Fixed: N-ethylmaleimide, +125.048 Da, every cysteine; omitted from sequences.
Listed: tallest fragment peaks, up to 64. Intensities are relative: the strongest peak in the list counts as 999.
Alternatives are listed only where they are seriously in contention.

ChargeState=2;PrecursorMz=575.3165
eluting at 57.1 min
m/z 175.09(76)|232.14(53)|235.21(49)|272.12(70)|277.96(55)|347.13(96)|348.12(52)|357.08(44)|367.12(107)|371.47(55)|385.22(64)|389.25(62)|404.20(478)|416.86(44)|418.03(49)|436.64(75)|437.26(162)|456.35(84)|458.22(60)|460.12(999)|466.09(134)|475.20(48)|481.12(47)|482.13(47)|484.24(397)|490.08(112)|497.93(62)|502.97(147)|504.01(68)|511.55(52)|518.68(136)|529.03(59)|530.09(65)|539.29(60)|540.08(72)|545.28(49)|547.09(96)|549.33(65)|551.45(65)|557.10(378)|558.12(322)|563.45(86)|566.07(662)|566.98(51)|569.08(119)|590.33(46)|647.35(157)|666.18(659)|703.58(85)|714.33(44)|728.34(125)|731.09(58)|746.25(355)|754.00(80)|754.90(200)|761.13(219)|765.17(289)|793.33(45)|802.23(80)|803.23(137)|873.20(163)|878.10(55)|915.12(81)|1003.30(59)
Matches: {"GLTLVYVGDGR": 0.99}
Chemical formula: C51H84N14O16
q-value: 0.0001
Precursor neutral mass: 1148.618 Da
Fragment assignments: y1 175.09; y2 232.14; y3 347.13; y4 404.20; y5 502.97; y6 666.18; y7 765.17; y9^2 490.08; y10^2 547.09; b3 272.12; b4 385.22; b5 484.24; b6 647.35; b7 746.25; b8 803.23; b4-H2O 367.12; b5-H2O 466.09; b7-H2O 728.34; a4 357.08; p-H2O^2 566.07; y5 M+1 504.01

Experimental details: Proteolysis was carried out with trypsin. MS instrument: Orbitrap Fusion Lumos | fragmentation: CID. Fragment m/z values are accurate only to about 0.5.